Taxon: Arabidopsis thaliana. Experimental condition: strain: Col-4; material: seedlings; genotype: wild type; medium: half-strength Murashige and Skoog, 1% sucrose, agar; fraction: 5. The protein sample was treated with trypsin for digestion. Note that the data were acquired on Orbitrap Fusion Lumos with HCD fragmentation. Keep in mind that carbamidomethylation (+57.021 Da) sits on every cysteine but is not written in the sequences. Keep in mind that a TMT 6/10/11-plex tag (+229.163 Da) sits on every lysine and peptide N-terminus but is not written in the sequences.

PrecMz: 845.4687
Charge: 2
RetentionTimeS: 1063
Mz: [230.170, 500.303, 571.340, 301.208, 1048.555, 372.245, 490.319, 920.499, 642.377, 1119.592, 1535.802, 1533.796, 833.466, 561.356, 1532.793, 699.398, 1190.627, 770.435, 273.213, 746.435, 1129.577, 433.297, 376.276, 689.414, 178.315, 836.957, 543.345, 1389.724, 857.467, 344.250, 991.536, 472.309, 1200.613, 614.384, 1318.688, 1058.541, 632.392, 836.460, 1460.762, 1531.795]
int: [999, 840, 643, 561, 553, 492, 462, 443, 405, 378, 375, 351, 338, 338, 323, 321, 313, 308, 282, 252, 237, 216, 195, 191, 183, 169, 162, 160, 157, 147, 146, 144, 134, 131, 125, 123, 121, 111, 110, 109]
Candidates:
- AAQAAGASSGGAAGGK (99%)
Chemical formula: C64[13C]8H122N20[15N]2O24
Calculated monoisotopic mass: 1688.9211 Da
Precursor error: +1.0 ppm
Explained intensity: 88%
Cleavages seen: 15 of 15
Fragment annotation:
- y1, 376.28
- y2, 433.30
- y3, 490.32
- y4, 561.36
- y5, 632.39
- y6, 689.41
- y7, 746.44
- y8, 833.47
- y9, 920.50
- y10, 991.54
- y11, 1048.56
- y12, 1119.59
- y13, 1190.63
- y14, 1318.69
- y15, 1389.72
- b1, 301.21
- b2, 372.25
- b3, 500.30
- b4, 571.34
- b5, 642.38
- b6, 699.40
- b7, 770.44
- b8, 857.47
- b11, 1058.54
- b12, 1129.58
- b13, 1200.61
- y4-H2O, 543.35
- a1, 273.21
- a2, 344.25
- a3, 472.31
- a5, 614.38
- p-H2O(2+), 836.46
- p-NH3(2+), 836.96
- whole tag, 230.17